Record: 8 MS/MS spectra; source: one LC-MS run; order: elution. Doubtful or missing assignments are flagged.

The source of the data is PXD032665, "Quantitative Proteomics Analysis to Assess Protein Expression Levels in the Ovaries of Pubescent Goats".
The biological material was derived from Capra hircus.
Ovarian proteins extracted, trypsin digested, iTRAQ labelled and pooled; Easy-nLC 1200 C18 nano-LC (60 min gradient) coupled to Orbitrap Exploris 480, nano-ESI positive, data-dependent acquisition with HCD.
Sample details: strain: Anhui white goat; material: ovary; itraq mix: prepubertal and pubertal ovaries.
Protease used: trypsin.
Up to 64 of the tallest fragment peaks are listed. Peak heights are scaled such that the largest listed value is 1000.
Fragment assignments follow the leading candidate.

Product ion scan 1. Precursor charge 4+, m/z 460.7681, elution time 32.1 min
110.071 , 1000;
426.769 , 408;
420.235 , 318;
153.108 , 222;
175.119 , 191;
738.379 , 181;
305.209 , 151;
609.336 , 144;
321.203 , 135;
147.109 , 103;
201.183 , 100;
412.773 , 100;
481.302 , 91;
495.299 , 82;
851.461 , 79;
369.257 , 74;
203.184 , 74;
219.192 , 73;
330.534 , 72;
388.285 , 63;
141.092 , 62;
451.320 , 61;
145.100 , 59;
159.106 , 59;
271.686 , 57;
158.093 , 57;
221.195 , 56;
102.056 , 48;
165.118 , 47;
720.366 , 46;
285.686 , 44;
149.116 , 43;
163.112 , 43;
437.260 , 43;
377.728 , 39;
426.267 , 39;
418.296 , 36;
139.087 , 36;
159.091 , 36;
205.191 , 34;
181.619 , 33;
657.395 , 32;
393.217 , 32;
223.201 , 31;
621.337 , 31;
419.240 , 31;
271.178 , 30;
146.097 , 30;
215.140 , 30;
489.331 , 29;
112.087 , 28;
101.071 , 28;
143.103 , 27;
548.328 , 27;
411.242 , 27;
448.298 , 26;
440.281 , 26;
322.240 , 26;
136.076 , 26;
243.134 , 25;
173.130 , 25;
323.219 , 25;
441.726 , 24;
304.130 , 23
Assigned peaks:
y1 +R	175.119
y5	609.336
y6 +E	738.379
y7 +L	851.461
b1 +[iTRAQ8plex]-D	420.235
b2++ +K[iTRAQ8plex]	426.769
b3++ +H	495.299
b3+++	330.534
b5+++ +LE	411.242
y1-NH3	158.093
y2-NH3	271.178
y6-H2O	720.366
int. LE	243.134
imm. E	102.056
imm. H	110.071
imm. R-NH3	112.087
tag ion	305.209
Proposed peptide: [iTRAQ8plex]-DK[iTRAQ8plex]HLEFSSLR
Est. probability: 98%

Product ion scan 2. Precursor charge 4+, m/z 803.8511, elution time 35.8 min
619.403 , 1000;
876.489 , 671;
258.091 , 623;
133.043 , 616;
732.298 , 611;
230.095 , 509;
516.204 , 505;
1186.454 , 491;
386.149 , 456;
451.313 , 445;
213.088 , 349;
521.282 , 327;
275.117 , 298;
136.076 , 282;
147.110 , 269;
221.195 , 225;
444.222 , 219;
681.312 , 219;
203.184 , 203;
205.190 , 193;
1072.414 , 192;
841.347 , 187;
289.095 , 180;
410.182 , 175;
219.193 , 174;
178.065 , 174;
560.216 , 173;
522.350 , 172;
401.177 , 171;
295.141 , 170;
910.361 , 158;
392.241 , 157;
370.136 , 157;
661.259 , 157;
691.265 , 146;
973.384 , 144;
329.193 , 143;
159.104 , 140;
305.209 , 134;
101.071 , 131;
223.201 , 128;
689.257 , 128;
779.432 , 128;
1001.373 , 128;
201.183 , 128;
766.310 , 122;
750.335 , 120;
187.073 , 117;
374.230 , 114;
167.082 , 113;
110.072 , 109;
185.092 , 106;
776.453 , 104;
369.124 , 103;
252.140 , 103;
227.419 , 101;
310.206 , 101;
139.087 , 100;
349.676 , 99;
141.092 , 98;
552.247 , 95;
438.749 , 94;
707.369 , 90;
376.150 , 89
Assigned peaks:
y1 +K[iTRAQ8plex]	451.313
y2 +A	522.350
y3 +P	619.403
y3++	310.206
y4 +C[Carbamidomethyl]	779.432
y5 +P	876.489
y5++	438.749
b1 +[iTRAQ8plex]-S	392.241
b2 +E	521.282
b3 +C[Carbamidomethyl]	681.312
b4 +C[Carbamidomethyl]	841.347
b5 +C[Carbamidomethyl]	1001.373
b6 +A	1072.414
b7 +N	1186.454
int. PDY	376.150
int. PC[Carbamidomethyl]Q	386.149
imm. Q	101.071
imm. C(cam)	133.043
imm. Y	136.076
tag ion	305.209
Proposed peptide: [iTRAQ8plex]-SEC[Carbamidomethyl]C[Carbamidomethyl]C[Carbamidomethyl]ANPDYGFGEPC[Carbamidomethyl]QPC[Carbamidomethyl]PAK[iTRAQ8plex]
Est. probability: 99%

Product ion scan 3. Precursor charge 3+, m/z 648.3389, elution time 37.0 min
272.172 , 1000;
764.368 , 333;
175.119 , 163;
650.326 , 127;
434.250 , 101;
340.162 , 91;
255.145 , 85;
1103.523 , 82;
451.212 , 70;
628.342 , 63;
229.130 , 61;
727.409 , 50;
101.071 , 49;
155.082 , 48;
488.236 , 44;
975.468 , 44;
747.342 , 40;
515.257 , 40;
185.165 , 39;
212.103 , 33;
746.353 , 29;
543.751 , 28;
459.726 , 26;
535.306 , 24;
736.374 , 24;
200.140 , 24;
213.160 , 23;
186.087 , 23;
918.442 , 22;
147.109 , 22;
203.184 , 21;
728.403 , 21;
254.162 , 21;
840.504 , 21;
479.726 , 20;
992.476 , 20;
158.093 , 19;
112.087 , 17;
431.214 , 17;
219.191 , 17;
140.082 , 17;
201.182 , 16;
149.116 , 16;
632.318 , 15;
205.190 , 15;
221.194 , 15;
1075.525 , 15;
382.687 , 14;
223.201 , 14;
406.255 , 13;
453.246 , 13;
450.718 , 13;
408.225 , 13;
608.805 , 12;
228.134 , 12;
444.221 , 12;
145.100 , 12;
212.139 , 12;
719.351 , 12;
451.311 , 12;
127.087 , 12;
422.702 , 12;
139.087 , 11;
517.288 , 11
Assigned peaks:
y1 +R	175.119
y2 +P	272.172
y4 +GD	444.221
y5 +A	515.257
y6 +L	628.342
y7 +V	727.409
y8 +L	840.504
b1 +[iTRAQ8plex]-E	434.250
b2 +T	535.306
b3 +D	650.326
b4 +N	764.368
b6 +PG	918.442
b7 +G	975.468
b8 +Q	1103.523
y1-NH3	158.093
y2-H2O	254.162
y2-NH3	255.145
b2-H2O	517.288
b3-H2O	632.318
b4-H2O	746.353
b4-NH3	747.342
a1	406.255
a4	736.374
a8	1075.525
int. PG-CO	127.087
int. PG	155.082
int. LV-CO	185.165
int. GQ	186.087
int. NP	212.103
int. LV	213.160
int. PGGQ	340.162
int. PGGQL	453.246
imm. Q	101.071
imm. R-NH3	112.087
Proposed peptide: [iTRAQ8plex]-ETDNPGGQLVLAGDPR
Est. probability: 99%

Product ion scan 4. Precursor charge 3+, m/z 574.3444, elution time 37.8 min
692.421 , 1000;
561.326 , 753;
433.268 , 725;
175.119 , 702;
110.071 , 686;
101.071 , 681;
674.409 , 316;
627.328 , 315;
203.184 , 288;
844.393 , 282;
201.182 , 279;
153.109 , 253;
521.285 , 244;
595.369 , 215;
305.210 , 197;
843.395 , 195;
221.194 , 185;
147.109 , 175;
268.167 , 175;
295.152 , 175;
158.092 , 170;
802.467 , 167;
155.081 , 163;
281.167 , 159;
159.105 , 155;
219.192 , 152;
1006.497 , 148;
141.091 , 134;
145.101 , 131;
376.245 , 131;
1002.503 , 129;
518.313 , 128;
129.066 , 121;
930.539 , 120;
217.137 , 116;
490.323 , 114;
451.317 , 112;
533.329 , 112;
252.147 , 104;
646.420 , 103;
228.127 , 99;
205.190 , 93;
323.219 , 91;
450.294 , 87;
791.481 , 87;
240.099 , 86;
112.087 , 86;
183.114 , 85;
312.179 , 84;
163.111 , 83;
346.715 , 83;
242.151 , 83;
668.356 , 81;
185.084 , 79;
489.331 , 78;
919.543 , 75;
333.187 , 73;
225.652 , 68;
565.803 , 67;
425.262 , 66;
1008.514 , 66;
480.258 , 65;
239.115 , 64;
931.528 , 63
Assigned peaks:
y1 +R	175.119
y2 +H	312.179
y3 +L	425.262
y5 +GL	595.369
y6 +P	692.421
y6++	346.715
y7 +V	791.481
y8 +Q	919.543
b1 +[iTRAQ8plex]-Q	433.268
b2 +Q	561.326
b3 +L	674.409
b4 +Q	802.467
b5 +Q	930.539
y1-NH3	158.092
y2-NH3	295.152
a2	533.329
a3	646.420
int. PG	155.081
int. QL	242.151
int. PGL	268.167
int. PGLLH	518.313
imm. Q	101.071
imm. H	110.071
imm. R-NH3	112.087
Proposed peptide: [iTRAQ8plex]-QQLQQVPGLLHR
Est. probability: 90%

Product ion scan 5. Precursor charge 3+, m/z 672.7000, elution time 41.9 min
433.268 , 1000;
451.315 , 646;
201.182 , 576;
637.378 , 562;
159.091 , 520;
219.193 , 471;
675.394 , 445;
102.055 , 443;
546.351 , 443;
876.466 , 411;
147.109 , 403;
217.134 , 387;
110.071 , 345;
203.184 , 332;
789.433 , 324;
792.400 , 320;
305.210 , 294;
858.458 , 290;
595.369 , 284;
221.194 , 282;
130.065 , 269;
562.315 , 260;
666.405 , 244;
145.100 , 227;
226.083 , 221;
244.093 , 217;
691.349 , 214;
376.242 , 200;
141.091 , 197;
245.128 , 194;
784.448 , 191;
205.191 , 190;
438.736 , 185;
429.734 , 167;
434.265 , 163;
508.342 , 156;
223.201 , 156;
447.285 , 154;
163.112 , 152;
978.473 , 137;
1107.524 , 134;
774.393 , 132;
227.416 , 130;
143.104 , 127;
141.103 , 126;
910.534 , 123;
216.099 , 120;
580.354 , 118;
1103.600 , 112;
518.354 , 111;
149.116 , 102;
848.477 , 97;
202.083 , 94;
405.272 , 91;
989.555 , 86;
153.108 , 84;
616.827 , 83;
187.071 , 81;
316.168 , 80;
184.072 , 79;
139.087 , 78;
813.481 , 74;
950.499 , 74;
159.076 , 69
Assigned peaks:
y1 +K[iTRAQ8plex]	451.315
y2 +E	580.354
y3 +G	637.378
y4 +F	784.448
y11++	792.400
b1 +[iTRAQ8plex]-Q	433.268
b2 +L	546.351
b3 +E	675.394
b4 +N	789.433
b5 +S	876.466
b6 +L	989.555
b7 +N	1103.600
b5-H2O	858.458
a1	405.272
a2	518.354
a5	848.477
imm. E	102.055
tag ion	305.210
Proposed peptide: [iTRAQ8plex]-QLENSLNEFGEK[iTRAQ8plex]
Est. probability: 99%
Likely interfering peptide: [iTRAQ8plex]-AADETWEPFASGK[iTRAQ8plex] (3+), giving b2 447.285, y3 595.369, y4 666.405, b4 691.349, b6 978.473, b7 1107.524

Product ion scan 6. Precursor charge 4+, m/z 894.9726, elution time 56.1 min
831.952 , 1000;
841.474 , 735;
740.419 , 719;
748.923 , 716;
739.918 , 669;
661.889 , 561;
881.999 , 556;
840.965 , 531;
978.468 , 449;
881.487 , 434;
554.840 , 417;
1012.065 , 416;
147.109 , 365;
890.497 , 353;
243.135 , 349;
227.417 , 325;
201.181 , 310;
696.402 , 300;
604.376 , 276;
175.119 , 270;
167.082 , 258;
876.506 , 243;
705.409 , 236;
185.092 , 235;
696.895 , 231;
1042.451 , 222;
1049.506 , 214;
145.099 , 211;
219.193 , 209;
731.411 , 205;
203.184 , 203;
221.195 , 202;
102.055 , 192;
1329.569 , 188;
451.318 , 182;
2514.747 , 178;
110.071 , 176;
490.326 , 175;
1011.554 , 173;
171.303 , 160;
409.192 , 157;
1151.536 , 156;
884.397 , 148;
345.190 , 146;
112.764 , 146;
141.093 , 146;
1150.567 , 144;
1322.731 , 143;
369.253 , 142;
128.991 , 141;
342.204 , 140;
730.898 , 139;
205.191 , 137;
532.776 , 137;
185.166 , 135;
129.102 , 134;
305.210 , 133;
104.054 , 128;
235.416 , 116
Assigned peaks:
y1 +R	175.119
y3 +SM[Oxidation]	409.192
y7	884.397
y9 +GT	1042.451
y12 +DTA	1329.569
b1++ +[iTRAQ8plex]-K[iTRAQ8plex]	369.253
b3++ +EI	490.326
b4++ +E	554.840
b5++ +V	604.376
b6++ +D	661.889
b7++ +S	705.409
b8++ +S	748.923
b10++ +PS	840.965
b11++ +V	890.497
b13++ +LE	1011.554
y3-CH4SO	345.190
b7-H2O++	696.402
b7-NH3++	696.895
b8-H2O++	739.918
b8-NH3++	740.419
b10-H2O++	831.952
b11-H2O++	881.487
b11-NH3++	881.999
int. SP-H2O	167.082
int. SP	185.092
int. EI	243.135
int. IEV	342.204
imm. E	102.055
imm. M	104.054
tag ion	305.210
b10++ isotope	841.474
b13++ isotope	1012.065
Proposed peptide: [iTRAQ8plex]-K[iTRAQ8plex]EIEVDSSPSVLEILDTAGTEQFASM[Oxidation]R
Est. probability: 99%

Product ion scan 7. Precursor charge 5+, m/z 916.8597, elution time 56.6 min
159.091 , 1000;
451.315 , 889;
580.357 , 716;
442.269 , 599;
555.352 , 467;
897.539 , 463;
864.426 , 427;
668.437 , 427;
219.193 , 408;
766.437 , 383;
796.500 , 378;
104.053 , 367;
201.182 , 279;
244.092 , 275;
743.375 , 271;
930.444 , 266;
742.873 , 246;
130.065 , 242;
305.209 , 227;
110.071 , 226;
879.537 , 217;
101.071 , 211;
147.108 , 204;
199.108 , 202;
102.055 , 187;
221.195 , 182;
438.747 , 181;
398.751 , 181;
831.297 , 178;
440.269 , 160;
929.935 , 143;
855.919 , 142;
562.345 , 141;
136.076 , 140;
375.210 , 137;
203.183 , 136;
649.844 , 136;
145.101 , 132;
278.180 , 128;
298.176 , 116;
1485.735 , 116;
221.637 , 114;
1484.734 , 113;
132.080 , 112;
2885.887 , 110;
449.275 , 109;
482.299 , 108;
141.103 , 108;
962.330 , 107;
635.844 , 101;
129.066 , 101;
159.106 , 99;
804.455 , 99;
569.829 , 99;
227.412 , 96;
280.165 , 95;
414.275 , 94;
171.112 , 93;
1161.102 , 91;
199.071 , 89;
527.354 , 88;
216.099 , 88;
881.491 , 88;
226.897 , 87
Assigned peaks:
y1 +K[iTRAQ8plex]	451.315
y2 +E	580.357
y3 +W	766.437
b1 +[iTRAQ8plex]-H	442.269
b1++	221.637
b2 +L	555.352
b2++	278.180
b3 +I	668.437
b4 +Q	796.500
b4++	398.751
b5 +T	897.539
b5++	449.275
b8++ +PSG	569.829
b9++ +C[Carbamidomethyl]	649.844
b11 +GE	1484.734
b11++	742.873
y2-H2O	562.345
y3-NH3++	375.210
y4-H2O++	438.747
b5-H2O	879.537
b5-H2O++	440.269
a1	414.275
a2	527.354
int. IG	171.112
int. TP	199.108
int. PTV-H2O	280.165
int. PTV	298.176
imm. Q	101.071
imm. E	102.055
imm. M	104.053
imm. H	110.071
imm. Y	136.076
imm. W	159.091
tag ion	305.209
b11++ isotope	743.375
b11 isotope	1485.735
Proposed peptide: [iTRAQ8plex]-HLIQTPSGC[Carbamidomethyl]GEPNM[Oxidation]IGM[Oxidation]TPTVIAVHYLDSTEQWEK[iTRAQ8plex]
Est. probability: 70%
Other candidates: [iTRAQ8plex]-HLIQTPSGC[Carbamidomethyl]GEQNMIGMTPTVIAVHYLDSTEQWEK[iTRAQ8plex] as its M+1 isotope, 15%
More than one peptide fits the precursor and some of the fragments.

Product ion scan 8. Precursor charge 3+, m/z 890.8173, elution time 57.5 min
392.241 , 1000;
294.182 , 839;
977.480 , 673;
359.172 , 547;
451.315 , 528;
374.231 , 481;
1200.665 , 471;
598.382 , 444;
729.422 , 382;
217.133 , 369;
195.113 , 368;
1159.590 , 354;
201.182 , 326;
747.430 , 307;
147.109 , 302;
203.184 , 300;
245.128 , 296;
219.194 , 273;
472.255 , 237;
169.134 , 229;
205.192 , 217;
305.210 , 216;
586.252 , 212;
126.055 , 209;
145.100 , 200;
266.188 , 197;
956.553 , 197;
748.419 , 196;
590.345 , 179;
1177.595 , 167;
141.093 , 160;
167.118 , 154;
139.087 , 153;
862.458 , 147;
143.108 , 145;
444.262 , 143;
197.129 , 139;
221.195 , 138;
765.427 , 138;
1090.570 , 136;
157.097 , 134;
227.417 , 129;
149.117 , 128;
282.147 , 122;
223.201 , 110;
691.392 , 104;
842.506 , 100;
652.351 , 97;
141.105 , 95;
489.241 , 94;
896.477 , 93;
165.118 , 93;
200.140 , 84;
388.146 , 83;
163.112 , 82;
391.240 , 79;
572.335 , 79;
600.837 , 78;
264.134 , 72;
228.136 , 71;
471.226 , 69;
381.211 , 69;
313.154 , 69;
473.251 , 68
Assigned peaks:
y1 +K[iTRAQ8plex]	451.315
y2 +F	598.382
y3 +M	729.422
y4 +L	842.506
y5 +N	956.553
y7 +PF	1200.665
y7++	600.837
y10++ +PPV	747.430
b1 +[iTRAQ8plex]-S	392.241
b3 +PT	590.345
b4 +T	691.392
b5 +G	748.419
b6 +N	862.458
b7 +D	977.480
b8 +L	1090.570
b9 +S	1177.595
y13-NH3++	896.477
b3-H2O	572.335
b9-H2O	1159.590
int. PPV	294.182
int. PFN	359.172
int. SPPV	381.211
int. TGND	388.146
int. PFNL	472.255
tag ion	305.210
Proposed peptide: [iTRAQ8plex]-SPTTGNDLSPPVPFNLMFK[iTRAQ8plex]
Est. probability: 99%